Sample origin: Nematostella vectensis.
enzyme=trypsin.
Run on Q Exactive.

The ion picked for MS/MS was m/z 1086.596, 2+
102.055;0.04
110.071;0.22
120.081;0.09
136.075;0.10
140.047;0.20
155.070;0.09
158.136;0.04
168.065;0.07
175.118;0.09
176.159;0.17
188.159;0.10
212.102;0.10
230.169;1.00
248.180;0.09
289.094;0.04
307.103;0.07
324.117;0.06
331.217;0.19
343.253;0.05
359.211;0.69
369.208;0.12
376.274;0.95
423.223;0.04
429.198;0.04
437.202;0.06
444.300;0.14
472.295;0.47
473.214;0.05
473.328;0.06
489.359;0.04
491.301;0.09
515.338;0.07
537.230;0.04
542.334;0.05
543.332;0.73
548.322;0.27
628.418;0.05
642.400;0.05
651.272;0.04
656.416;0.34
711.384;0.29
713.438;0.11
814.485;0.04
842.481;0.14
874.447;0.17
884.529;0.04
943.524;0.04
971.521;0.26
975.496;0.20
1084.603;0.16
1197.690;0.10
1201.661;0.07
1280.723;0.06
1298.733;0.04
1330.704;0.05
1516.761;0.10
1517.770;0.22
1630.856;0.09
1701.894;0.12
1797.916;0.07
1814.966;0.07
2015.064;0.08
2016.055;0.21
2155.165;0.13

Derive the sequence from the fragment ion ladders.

The precursor at m/z 1086.596, charge 2+, has a neutral mass of 2171.177 Da.

Start at 19.018 (water plus a proton) and follow the y series from the C-terminus:
y1 376.274: +357.256 = K(+229.16)
y2 491.301: +115.027 = D
y3 548.322: +57.021 = G
y4 711.384: +163.062 = Y
y5 874.447: +163.063 = Y
y6 975.496: +101.049 = T
y8 1201.661: +226.165 = possibly L/I + L/I
y9 1330.704: +129.043 = E
y11 1516.761: +186.057 = a gap that may be A + D, or E + G (this step gives no order)
From the final y ion to the whole peptide (MH+): 655.42 = an open gap

b-ion series, N-terminus onward, starting at 1.007 (a proton):
b1 359.211: +358.204 = E with the terminal +229.16
b2 472.295: +113.084 = L/I
b3 543.332: +71.037 = A
b4 656.416: +113.084 = L/I
b5 713.438: +57.022 = G
b6 842.481: +129.043 = E
b7 971.521: +129.040 = E
b8 1084.603: +113.082 = L/I
b9 1197.690: +113.087 = L/I
b10 1298.733: +101.043 = T

The peptide [TMT6plex]-EIAIGEELLTYYGDK[TMT6plex] is the match, with a theoretical mass of 2171.177 Da. The ladders do not distinguish L from I.

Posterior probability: 0.99
Peak assignments: 230.169 tag ion, 376.274 y1, 543.332 b3, 359.211 b1, 472.295 b2, 656.416 b4, 711.384 y4, 548.322 y3, 971.521 b7, 975.496 y6, 331.217 a1, 874.447 y5, 1084.603 b8, 444.300 a2, 842.481 b6, 713.438 b5, 136.075 immonium Y, 1516.761 y11, 1197.690 b9, 491.301 y2, 1201.661 y8, 515.338 a3, 1280.723 b10-18, 628.418 a4, 1330.704 y9, 102.055 immonium E, 1298.733 b10, 943.524 a7, 814.485 a6, 429.198 IGEE internal